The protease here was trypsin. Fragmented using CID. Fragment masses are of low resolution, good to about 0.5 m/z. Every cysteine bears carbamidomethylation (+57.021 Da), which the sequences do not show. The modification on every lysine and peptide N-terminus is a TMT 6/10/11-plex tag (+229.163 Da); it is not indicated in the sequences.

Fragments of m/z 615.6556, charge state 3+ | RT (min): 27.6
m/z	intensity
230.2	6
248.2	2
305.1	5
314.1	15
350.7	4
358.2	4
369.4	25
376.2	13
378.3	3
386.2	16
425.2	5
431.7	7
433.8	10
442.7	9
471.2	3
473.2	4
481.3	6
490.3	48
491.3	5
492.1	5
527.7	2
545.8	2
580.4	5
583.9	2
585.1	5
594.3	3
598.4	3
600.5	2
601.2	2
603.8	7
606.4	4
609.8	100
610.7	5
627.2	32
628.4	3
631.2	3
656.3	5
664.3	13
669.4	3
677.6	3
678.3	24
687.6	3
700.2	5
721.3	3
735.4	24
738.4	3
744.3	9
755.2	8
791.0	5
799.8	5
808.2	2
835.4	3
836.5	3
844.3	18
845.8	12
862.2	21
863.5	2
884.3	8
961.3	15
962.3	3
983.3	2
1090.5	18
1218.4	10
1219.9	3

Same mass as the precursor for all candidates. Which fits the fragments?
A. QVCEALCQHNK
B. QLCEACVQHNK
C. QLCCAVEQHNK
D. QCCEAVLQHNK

It is C, QLCCAVEQHNK. Matched b and y ions stand at 12 for A, 15 for B, 23 for C and 14 for D.

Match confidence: confident, 99%
Annotated peaks: y1 376.2 | y2 490.3 | y3 627.2 | y3++ 314.1 | y4 755.2 | y5 884.3 | y5++ 442.7 | y6++ 492.1 | y7++ 527.7 | y9++ 687.6 | y10++ 744.3 | b2 471.2 | b3 631.2 | b5 862.2 | b5++ 431.7 | b6 961.3 | b6++ 481.3 | b7 1090.5 | b7++ 545.8 | b8 1218.4 | b9++ 678.3 | y4-NH3 738.4 | y5-H2O++ 433.8 | b5-H2O 844.3 | b10++ or y10-H2O++ 735.4 | y2 iso1 491.3 | y3 iso1 628.4 | b6 iso1 962.3